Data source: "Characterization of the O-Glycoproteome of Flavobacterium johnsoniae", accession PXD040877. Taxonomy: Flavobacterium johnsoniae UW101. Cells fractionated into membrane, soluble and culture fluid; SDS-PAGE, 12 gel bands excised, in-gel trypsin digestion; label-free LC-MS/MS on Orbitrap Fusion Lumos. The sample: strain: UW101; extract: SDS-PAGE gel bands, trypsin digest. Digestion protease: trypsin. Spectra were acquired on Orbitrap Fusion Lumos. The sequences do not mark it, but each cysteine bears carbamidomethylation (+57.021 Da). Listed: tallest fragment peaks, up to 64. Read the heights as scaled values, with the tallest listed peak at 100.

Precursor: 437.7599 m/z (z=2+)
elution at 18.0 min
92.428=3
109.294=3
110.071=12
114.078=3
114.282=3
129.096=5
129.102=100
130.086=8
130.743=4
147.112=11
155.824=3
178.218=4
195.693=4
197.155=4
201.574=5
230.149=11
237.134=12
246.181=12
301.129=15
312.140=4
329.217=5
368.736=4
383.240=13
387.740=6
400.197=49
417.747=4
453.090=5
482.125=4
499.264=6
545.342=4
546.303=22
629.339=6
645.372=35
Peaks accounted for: y1 at 147.11 | y2 at 246.18 | y3 at 383.24 | y4 at 546.30 | y5 at 645.37 | b2 at 230.15 | b3 at 329.22 | b5 at 629.34 | y1-H2O at 129.10 | y1-NH3 at 130.09 | int VYH at 400.20 | int VYHV at 499.26 | immonium H at 110.07
Best match: TKVYHVK
Reliability: confident
Formula: C41H67N11O10
Backbone bonds with an ion: 5 of 6
Species: Flavobacterium johnsoniae
Observed mass: 873.505 Da
Residues the ladder does not order: T1-K2